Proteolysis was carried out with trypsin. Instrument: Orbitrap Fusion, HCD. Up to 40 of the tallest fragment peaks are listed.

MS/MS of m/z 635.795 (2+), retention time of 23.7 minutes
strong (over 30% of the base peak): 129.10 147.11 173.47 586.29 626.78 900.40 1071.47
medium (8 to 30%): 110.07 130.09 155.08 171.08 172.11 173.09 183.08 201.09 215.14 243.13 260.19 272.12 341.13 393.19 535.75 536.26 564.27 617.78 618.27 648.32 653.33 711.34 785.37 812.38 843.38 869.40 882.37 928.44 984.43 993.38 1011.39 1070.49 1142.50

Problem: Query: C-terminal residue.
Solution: Residue: lysine (K).

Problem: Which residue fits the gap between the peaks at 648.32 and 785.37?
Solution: Gap 137.05: histidine (H), residue mass 137.06.

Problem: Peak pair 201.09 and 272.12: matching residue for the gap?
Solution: The residue mass of alanine (A) is 71.04, which matches the gap of 71.03.

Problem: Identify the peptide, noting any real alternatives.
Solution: EAAVDHGSDELK
Estimated confidence: fairly high, 90%

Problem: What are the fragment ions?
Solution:
110.07	H immonium
129.10	y_1-H2O
130.09	y_1-NH3
147.11	y_1
173.09	a_2
183.08	b_2-H2O
201.09	b_2
215.14	internal-EL-CO
243.13	internal-EL
260.19	y_2
272.12	b_3
393.19	y_7^2
535.75	y_10^2
536.26	y_10^2 iso1
626.78	p-H2O^2
648.32	y_6
785.37	y_7
900.40	y_8
993.38	b_10-H2O
1011.39	b_10
1070.49	y_10
Further peaks fit a co-eluting peptide: QASDGTFSQSSR (2+, m/z 635.79): y_5 564.27, y_6 711.34, y_7 812.38, y_8 869.40, y_9 984.43, y_10 1071.47, y_11 1142.50